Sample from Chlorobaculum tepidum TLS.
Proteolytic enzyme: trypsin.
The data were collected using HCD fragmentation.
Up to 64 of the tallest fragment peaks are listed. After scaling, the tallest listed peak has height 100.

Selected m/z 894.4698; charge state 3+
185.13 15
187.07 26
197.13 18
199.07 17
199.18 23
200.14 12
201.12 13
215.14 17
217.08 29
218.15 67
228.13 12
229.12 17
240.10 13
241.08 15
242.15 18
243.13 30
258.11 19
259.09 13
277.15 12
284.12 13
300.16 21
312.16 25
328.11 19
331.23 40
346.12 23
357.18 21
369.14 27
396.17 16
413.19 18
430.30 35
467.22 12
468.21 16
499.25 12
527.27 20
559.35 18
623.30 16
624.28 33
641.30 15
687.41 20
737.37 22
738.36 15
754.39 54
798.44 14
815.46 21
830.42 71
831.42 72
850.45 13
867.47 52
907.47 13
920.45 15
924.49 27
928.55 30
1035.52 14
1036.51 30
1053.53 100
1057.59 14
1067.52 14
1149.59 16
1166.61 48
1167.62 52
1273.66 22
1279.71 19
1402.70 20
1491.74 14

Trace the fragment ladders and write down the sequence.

The uncharged mass of the precursor at m/z 894.4698 (3+) is 2680.388 Da.

From a start of water plus a proton (19.018), the y ions read from the C-terminal end:
y2 218.15: +199.13 = a gap that may be A + K (this step gives no order)
y3 331.23: +113.08 = L/I
y4 430.30: +99.07 = V
y5 559.35: +129.05 = E
y6 687.41: +128.06 = Q
y7 815.46: +128.05 = Q
y8 928.55: +113.09 = L/I
y9 1057.59: +129.04 = E
y11 1273.66: +216.07 = a gap that may be D + T, or E + S (this step gives no order)
y12 1402.70: +129.04 = E
Last y -> MH+ (whole peptide): 1278.69 = a stretch of undetermined residues

b-ion series, N-terminus onward, starting at 1.007 (a proton):
b ion 413.19: +412.18 = a stretch of undetermined residues
b ion 641.30: +228.11 = a gap that may be D + L/I, or E + V, or M + P (this step gives no order)
b ion 754.39: +113.09 = L/I
b ion 867.47: +113.08 = L/I
b ion 924.49: +57.02 = G
b ion 1053.53: +129.04 = E
b ion 1166.61: +113.08 = L/I
b ion 1279.71: +113.10 = L/I

From these steps alone: [412.18 Da][228.11 Da]LLGELLE[216.07 Da]ELQQEVL[199.13 Da]. L is written for L/I.

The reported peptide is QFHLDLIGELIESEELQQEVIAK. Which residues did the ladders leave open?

QFH accounts for the 412.18 gap (calc. 412.186).
LD accounts for the 228.11 gap (calc. 228.111).
SE accounts for the 216.07 gap (calc. 216.075).
AK accounts for the 199.13 gap (calc. 199.132).
Total: 2680.396 Da calculated, 2680.388 Da from the precursor.

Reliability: 99%
Explained peaks:
1053.53	b9
218.15	y2
754.39	b6
867.47	b7
1167.62	b10 13C
1166.61	b10
331.23	y3
430.30	y4
624.28	b5-17
243.13	internal EL
928.55	y8
1036.51	b9-17
217.08	internal ES
924.49	b8
187.07	internal GE
346.12	internal ESE
737.37	b6-17
1273.66	y11
357.18	internal QEV
300.16	internal IGE
815.46	y7
687.41	y6
527.27	b9^2
1402.70	y12
258.11	internal QE
328.11	internal ESE-18
1279.71	b11
559.35	y5
242.15	internal LQ
413.19	b3
215.14	internal EL-28
229.12	internal LD
199.07	internal ES-18
396.17	b3-17
623.30	b5-18
1149.59	b10-17
185.13	internal IA
641.30	b5
241.08	internal EE-18
1057.59	y9
1035.52	b9-18
798.44	y7-17
907.47	b8-17
240.10	internal QE-18
201.12	y2-17
259.09	internal EE
499.25	internal ELQQ
200.14	y2-18